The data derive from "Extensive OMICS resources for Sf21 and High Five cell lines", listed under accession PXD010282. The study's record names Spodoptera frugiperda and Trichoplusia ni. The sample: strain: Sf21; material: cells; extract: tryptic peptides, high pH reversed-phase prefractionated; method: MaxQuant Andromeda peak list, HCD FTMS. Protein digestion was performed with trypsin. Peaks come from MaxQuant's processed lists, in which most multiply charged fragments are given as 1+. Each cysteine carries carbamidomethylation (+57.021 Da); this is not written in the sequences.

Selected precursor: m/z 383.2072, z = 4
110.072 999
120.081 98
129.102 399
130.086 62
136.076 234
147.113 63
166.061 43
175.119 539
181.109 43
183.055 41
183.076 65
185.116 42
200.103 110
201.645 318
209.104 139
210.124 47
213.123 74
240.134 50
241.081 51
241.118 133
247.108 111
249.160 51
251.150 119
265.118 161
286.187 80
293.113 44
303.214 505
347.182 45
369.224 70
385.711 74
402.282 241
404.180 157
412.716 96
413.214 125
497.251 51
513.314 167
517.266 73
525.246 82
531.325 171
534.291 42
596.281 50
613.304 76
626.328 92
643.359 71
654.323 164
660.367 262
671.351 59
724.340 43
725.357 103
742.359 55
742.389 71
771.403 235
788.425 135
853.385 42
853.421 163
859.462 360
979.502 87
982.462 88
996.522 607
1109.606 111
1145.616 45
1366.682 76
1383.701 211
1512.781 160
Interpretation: KEYLHAQEEVKR, 99%
Calculated mass: 1528.7998 Da; Mass error: -0.1 ppm; Share of listed intensity explained: 76%; Observed mass: 1528.800 Da; Residues whose order the peaks leave open: K1-Y3
What each peak is:
| m/z | ion |
|---|---|
| 110.072 | immonium H |
| 136.076 | immonium Y |
| 175.119 | y1 |
| 181.109 | internal-HA-CO |
| 200.103 | internal-AQ |
| 201.645 | y3^2 |
| 209.104 | internal-HA |
| 240.134 | b2-H2O |
| 241.118 | b2-NH3 |
| 251.150 | internal-LH |
| 265.118 | internal-EY-CO |
| 286.187 | y2-NH3 |
| 293.113 | internal-EY |
| 303.214 | y2 |
| 385.711 | y6-H2O^2 |
| 402.282 | y3 |
| 404.180 | b3-NH3 |
| 513.314 | y4-H2O |
| 517.266 | b4-NH3 |
| 531.325 | y4 |
| 534.291 | b4 |
| 643.359 | a5 |
| 654.323 | b5-NH3 |
| 660.367 | y5 |
| 671.351 | b5 |
| 725.357 | b6-NH3 |
| 742.389 | b6 |
| 771.403 | y6-NH3 |
| 788.425 | y6 |
| 853.421 | b7-NH3 |
| 859.462 | y7 |
| 979.502 | y8-NH3 |
| 982.462 | b8-NH3 |
| 996.522 | y8 |
| 1109.606 | y9 |
| 1383.701 | y11-H2O |